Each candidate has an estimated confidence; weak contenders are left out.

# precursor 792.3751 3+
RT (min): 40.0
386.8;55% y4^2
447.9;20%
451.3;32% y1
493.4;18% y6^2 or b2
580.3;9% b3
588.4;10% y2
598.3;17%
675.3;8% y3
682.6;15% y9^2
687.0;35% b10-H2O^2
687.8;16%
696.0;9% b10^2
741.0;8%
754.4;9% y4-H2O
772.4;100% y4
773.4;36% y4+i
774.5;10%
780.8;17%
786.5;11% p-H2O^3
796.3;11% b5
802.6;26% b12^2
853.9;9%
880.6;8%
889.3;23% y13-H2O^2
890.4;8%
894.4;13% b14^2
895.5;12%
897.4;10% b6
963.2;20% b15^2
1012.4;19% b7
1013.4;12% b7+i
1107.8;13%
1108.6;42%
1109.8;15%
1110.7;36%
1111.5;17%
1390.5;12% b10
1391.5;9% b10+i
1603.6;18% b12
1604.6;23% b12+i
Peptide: (+304.21)-STSSETDC(+45.99)NDNVPSHK(+304.21) 99%
Modified residues: a TMTpro tag on the N-terminus, methylthio (MMTS) blocking on C8 and a TMTpro tag on K16
Calculated mass: 2374.1026 Da
Error: +0.4 ppm
Source protein: GRB2-associated-binding protein 1 (GAB1, Q13480)
Position in protein: 206-221
Protein's organism: Homo sapiens
Residues whose order the peaks leave open: S1-S3, S4-E5, C8-D10, N11-V12

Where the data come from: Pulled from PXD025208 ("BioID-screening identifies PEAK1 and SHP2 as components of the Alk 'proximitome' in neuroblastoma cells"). Taxonomy: Homo sapiens. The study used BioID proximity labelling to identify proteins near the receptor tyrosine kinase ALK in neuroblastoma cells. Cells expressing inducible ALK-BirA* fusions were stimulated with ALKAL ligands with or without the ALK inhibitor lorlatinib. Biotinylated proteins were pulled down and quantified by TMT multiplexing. Sample conditions: strain: neuroblastoma cell line expressing inducible ALK-BirA*; material: cells; extract: streptavidin pull-down of biotinylated proteins. Proteolysis was carried out with trypsin. Precursors were fragmented using CID; instrument: Orbitrap Fusion Lumos. Fragment masses are of low resolution, good to about 0.5 m/z.